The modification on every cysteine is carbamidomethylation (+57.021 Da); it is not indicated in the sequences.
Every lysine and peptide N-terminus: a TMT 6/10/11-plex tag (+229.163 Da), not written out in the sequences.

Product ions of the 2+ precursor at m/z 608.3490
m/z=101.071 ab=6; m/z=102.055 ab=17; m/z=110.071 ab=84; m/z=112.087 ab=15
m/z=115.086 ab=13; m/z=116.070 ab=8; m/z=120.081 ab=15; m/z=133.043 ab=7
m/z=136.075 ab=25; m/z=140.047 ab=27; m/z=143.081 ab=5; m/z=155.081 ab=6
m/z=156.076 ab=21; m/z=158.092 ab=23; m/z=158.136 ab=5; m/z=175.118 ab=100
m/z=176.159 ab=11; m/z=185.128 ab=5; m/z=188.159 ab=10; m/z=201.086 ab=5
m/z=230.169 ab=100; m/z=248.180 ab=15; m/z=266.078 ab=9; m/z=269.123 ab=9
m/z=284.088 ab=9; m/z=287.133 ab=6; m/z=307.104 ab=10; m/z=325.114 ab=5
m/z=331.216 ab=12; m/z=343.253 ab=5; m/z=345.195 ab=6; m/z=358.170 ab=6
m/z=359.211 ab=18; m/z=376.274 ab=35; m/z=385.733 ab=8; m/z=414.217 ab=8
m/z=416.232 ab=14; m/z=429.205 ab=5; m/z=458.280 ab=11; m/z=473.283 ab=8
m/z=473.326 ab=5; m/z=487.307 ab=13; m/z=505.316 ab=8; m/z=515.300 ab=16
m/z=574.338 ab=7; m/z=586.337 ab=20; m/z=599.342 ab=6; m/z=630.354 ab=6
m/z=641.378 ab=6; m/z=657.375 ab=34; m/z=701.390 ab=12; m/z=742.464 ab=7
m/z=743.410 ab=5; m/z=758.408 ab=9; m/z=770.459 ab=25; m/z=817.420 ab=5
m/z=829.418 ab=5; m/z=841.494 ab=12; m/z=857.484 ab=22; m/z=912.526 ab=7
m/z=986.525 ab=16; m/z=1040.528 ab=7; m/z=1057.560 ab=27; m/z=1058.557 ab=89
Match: EGVAALAAER [99%]
Mods: only the fixed ones
Theoretical neutral mass: 1214.6822 Da
Error: +1.0 ppm
Matched intensity: 46%
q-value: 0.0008
Organism: Nematostella vectensis
Assignments:
mz,ion
102.055,E immonium
112.087,R-NH3 immonium
158.092,y1-NH3
175.118,y1
230.169,whole tag
287.133,y2-NH3
331.216,a1
358.170,y3-NH3
359.211,b1
416.232,b2
429.205,y4-NH3
487.307,a3
515.300,b3
586.337,b4
599.342,precursor-H2O^2
630.354,y6
657.375,b5
701.390,y7
742.464,a6
770.459,b6
841.494,b7
857.484,y9
912.526,b8

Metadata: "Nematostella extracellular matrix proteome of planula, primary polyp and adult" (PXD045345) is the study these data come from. Taxonomy: Nematostella vectensis. Experimental condition: material: decellularized mesoglea (extracellular matrix). Digested with trypsin. Run on Q Exactive.